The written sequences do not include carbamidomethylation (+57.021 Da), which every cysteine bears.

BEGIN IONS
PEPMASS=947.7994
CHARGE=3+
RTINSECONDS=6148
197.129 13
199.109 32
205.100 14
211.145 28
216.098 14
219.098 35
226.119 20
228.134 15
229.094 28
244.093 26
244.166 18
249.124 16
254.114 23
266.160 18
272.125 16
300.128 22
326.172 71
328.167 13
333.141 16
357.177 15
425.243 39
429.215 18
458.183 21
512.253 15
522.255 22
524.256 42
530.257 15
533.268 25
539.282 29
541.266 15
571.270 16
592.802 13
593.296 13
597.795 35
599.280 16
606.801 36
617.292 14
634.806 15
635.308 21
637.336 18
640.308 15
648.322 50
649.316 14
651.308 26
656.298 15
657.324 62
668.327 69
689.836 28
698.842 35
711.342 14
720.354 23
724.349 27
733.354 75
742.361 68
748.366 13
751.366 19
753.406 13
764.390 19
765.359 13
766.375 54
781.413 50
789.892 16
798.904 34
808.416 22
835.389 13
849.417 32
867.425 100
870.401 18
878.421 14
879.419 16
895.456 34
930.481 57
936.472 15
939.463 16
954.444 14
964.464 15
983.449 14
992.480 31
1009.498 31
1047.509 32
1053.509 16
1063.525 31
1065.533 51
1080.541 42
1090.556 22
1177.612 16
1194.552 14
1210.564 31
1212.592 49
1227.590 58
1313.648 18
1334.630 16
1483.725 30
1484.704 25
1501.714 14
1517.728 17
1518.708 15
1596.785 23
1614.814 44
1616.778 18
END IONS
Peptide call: KHEELETPTFTTSIPIDVNELNNAE [0.98]
Precursor mass error: +1.7 ppm
Matched intensity: 57%
Backbone bonds with an ion: 13 of 24
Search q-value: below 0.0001
Ions assigned: 867.43 = b7, 326.17 = internal-PID, 668.33 = internal-PIDVNE, 742.36 = b13-H2O(2+), 657.32 = b11(2+), 1227.59 = y11, 766.38 = b6, 1065.53 = b9, 648.32 = b11-H2O(2+), 1212.59 = b10, 1614.81 = b14, 524.26 = b4, 425.24 = internal-PIDV, 606.80 = b10(2+), 698.84 = b12-H2O(2+), 219.10 = y2, 597.80 = b10-H2O(2+), 798.90 = b14-H2O(2+), 849.42 = b7-H2O, 1047.51 = b9-H2O, 199.11 = internal-TP, 1210.56 = y11-NH3, 1483.73 = b13-H2O, 539.28 = internal-PIDVN, 211.15 = internal-IP, 229.09 = internal-NN, 244.09 = internal-NE, 1484.70 = b13-NH3, 533.27 = b9(2+), 1596.79 = b14-H2O, 254.11 = b4-NH3(2+), 635.31 = internal-PTFTTS, 751.37 = b13(2+), 1313.65 = b11, 637.34 = b5, 266.16 = b2, 249.12 = internal-TF, 333.14 = y3, 964.46 = b8, 228.13 = internal-LN, 357.18 = internal-NEL, 216.10 = internal-NE-CO, 1501.71 = b13, 748.37 = b6-H2O

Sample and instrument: The sample analysed here came from Bombyx mori. Conditions of this sample: material: whole animal; time: pupa, day 3 post-pupation; stage: pupa. Digested with trypsin. Spectra from Orbitrap Exploris 480, fragmentation method HCD.